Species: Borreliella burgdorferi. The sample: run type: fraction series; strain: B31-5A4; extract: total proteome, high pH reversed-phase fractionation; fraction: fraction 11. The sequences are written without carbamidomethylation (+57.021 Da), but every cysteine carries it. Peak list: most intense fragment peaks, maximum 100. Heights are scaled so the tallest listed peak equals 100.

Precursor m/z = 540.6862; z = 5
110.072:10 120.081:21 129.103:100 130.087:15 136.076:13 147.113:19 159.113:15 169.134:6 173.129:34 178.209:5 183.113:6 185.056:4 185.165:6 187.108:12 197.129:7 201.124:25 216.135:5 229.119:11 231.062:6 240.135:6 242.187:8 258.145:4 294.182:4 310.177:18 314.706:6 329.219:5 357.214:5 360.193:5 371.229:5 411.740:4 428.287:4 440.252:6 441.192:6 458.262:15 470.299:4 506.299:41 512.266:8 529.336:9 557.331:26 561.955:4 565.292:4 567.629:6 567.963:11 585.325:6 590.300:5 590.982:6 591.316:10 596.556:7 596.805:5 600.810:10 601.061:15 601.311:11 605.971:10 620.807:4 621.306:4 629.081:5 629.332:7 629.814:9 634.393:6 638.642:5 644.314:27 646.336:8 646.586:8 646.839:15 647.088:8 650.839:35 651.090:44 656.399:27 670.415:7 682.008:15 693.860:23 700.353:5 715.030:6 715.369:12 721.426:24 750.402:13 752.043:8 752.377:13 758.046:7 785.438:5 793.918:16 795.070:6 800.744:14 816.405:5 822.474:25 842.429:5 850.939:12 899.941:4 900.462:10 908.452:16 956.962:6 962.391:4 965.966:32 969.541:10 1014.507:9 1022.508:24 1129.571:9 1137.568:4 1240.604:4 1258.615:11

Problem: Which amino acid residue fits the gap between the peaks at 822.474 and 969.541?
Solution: The observed gap, 147.067, agrees with the residue mass of phenylalanine (F), 147.068.

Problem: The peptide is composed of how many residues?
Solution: 23 residues long.

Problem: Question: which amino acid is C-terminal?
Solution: K, that is, lysine.

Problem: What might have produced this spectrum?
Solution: VSLKEVLDDNSLKECFTSKPVYK (99%)

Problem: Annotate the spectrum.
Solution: 147.113 [y1 +K], 310.177 [y2 +Y], 506.299 [y4 +PV], 634.393 [y5 +K], 721.426 [y6 +S], 822.474 [y7 +T], 411.740 [y7²⁺], 969.541 [y8 +F], 1129.571 [y9 +C], 565.292 [y9²⁺], 1258.615 [y10 +E], 629.814 [y10²⁺], 693.860 [y11²⁺ +K], 750.402 [y12²⁺ +L], 793.918 [y13²⁺ +S], 850.939 [y14²⁺ +N], 567.629 [y14³⁺], 908.452 [y15²⁺ +D], 605.971 [y15³⁺], 965.966 [y16²⁺ +D], 644.314 [y16³⁺], 1022.508 [y17²⁺ +L], 682.008 [y17³⁺], 715.030 [y18³⁺ +V], 758.046 [y19³⁺ +E], 800.744 [y20³⁺ +K], 187.108 [b2 +VS], 428.287 [b4 +LK], 557.331 [b5 +E], 656.399 [b6 +V], 600.810 [b11²⁺], 129.103 [y1-H2O], 130.087 [y1-NH3], 1240.604 [y10-H2O], 620.807 [y10-H2O²⁺], 842.429 [y14-NH3²⁺], 899.941 [y15-NH3²⁺], 956.962 [y16-H2O²⁺], 1137.568 [b20-NH3²⁺], 159.113 [a2], 529.336 [a5], 900.462 [p³⁺], 169.134 [int(PV-CO)], 173.129 [int(SL-CO)], 183.113 [int(SL-H2O)], 197.129 [int(PV)], 201.124 [int(SL)], 216.135 [int(SK)], 229.119 [int(EV)], 231.062 [int(DD)], 240.135 [int(KE-H2O)], 242.187 [int(LK)], 258.145 [int(KE)], 329.219 [int(SLK)], 357.214 [int(KEV)], 360.193 [int(PVY)], 371.229 [int(LKE)], 458.262 [int(SLKE)], 470.299 [int(LKEV)], 120.081 [immonium F], 136.076 [immonium Y], 567.963 [y14³⁺ 13C], 601.311 [b11²⁺ 13C], 621.306 [y10-H2O²⁺ 13C], 715.369 [y18³⁺ 13C]

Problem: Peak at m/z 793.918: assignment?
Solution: That's y13²⁺ at m/z 793.918, in other words the last 13 residues (SLKECFTSKPVYK), charge 2+.

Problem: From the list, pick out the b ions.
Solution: b2, b4, b5, b6 and b11.

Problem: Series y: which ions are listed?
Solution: y1, y2, y4, y5, y6, y7, y8, y9, y10, y11, y12, y13, y14, y15, y16, y17, y18, y19 and y20.